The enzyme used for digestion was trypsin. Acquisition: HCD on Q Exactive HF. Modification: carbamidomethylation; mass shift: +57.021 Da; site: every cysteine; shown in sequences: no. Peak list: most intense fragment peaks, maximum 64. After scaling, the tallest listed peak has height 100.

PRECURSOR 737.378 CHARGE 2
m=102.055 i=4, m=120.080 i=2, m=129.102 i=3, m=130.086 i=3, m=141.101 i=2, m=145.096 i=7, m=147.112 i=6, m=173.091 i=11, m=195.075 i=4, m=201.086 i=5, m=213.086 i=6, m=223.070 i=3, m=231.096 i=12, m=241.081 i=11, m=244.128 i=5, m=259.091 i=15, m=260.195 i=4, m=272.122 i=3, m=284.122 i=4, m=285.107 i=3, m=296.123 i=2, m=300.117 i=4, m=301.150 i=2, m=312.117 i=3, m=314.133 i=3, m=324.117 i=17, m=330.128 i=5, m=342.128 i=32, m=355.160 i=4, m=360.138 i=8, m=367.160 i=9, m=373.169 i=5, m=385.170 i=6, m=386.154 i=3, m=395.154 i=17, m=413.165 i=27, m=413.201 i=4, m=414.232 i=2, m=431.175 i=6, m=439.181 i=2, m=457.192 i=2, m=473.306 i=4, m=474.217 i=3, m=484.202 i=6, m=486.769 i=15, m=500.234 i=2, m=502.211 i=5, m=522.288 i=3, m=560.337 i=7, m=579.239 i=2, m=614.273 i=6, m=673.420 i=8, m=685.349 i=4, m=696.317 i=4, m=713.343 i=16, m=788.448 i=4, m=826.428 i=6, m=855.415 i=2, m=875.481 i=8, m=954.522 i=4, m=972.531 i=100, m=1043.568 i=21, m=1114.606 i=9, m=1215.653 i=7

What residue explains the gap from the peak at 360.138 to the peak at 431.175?
The separation is 71.037, consistent with alanine (A) at residue mass 71.037.

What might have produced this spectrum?
EETAAPSDLSNVIK (prob. 0.99)

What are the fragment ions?
y1: 147.11
y2: 260.20
y4: 473.31
y5: 560.34
y6: 673.42
y7: 788.45
y8: 875.48
y9: 972.53
y9++: 486.77
y10: 1043.57
y10++: 522.29
y11: 1114.61
y12: 1215.65
b2: 259.09
b3: 360.14
b4: 431.18
b5: 502.21
y1-H2O: 129.10
y1-NH3: 130.09
y9-H2O: 954.52
b2-H2O: 241.08
b3-H2O: 342.13
b4-H2O: 413.17
b5-H2O: 484.20
a1: 102.06
a2: 231.10
a5: 474.22
int(TA-CO): 145.10
int(TA): 173.09
int(TAA): 244.13
int(PSD): 300.12
int(SNV): 301.15
int(ETAA): 373.17
int(PSDL): 413.20
int(LSNV): 414.23
int(PSDLS): 500.23
int(PSDLSN): 614.27

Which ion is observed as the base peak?
Identity of m/z 972.531: y9 - the last 9 residues (PSDLSNVIK), charge 1+.

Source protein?
Probable protein phosphatase 2C 62 (At4g33500, Q93V88, Arabidopsis thaliana), residues 142 to 155; number of other genes with the same peptide: 3.

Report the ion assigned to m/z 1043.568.
Ion: y10. m/z: 1043.568. Corresponds to the last 10 residues (APSDLSNVIK), charge 1+.